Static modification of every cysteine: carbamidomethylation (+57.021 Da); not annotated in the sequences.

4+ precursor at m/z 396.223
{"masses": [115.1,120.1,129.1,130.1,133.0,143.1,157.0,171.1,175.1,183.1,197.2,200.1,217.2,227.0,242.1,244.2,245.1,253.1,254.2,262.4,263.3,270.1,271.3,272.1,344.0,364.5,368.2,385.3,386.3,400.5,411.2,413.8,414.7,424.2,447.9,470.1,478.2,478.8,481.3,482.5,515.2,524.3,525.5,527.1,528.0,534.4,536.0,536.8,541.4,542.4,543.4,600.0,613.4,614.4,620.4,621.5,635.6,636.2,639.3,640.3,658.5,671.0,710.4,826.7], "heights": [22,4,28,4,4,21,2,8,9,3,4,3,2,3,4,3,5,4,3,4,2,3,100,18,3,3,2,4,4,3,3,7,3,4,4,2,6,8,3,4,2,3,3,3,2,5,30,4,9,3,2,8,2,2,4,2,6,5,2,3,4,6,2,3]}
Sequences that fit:
#1 AAVAAKDEVADIRPR [0.99]
Modified residues: none
Theoretical neutral mass: 1580.8635 Da
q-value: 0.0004
Protein: ABC transporter ATP-binding protein (N4G62_02725, A0ABU5LMH8)
Residues: 253-267
Annotation: a2+ = 115.1, b2+ = 143.1, y1+ = 175.1, b3+ = 242.1, y4++ = 271.3, y2+ = 272.1, y3-NH3+ = 411.2, y7++ = 413.8, y4-NH3+ = 524.3, y9++ = 536.0, y4+ = 541.4, y4+ 13C = 542.4, y5-NH3+ = 639.3

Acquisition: The study's record names Rhizobium sp. Leaf68 and Sphingomonas sp. Leaf257. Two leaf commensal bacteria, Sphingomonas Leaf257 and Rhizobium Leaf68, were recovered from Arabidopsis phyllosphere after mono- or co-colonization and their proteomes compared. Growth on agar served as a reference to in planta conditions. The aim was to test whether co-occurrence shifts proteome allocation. Protease: trypsin. Instrument and fragmentation method: Orbitrap Fusion, HCD. Fragment m/z values are accurate only to about 0.5.